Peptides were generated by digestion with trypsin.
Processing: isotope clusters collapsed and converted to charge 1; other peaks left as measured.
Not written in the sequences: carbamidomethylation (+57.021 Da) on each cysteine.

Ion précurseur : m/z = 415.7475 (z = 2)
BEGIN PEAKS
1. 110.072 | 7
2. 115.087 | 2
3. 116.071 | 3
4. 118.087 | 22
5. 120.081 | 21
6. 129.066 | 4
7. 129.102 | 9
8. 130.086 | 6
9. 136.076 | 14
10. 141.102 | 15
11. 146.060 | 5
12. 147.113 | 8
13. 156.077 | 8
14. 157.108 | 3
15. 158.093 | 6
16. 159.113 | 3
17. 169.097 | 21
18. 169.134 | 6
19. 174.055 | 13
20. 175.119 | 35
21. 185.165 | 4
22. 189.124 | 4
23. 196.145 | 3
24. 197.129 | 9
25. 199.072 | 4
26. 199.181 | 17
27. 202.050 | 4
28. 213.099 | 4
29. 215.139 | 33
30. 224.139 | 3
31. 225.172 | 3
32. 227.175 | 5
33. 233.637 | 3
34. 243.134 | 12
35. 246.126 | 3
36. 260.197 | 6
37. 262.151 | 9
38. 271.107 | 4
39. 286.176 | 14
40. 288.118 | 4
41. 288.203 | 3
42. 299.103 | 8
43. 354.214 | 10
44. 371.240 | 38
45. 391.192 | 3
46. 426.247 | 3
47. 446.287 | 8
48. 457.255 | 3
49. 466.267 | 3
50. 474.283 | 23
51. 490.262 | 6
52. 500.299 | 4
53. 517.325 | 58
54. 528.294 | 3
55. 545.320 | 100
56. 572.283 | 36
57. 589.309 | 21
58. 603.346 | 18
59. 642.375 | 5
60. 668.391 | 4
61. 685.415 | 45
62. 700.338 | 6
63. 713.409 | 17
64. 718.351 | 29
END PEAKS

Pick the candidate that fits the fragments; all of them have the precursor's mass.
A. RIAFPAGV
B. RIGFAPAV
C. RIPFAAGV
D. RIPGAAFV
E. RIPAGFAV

Answer: B
Matched ions (b and y): 3 for A, 7 for B, 2 for C, 2 for D and 4 for E.

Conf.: 0.95
Annotation:
* 545.320 = b5
* 517.325 = a5
* 685.415 = a7
* 474.283 = b4
* 118.087 = y1
* 120.081 = imm(F)
* 713.409 = b7
* 286.176 = y3
* 446.287 = a4
* 642.375 = b6
* 189.124 = y2
* 457.255 = b4-NH3
* 528.294 = b5-NH3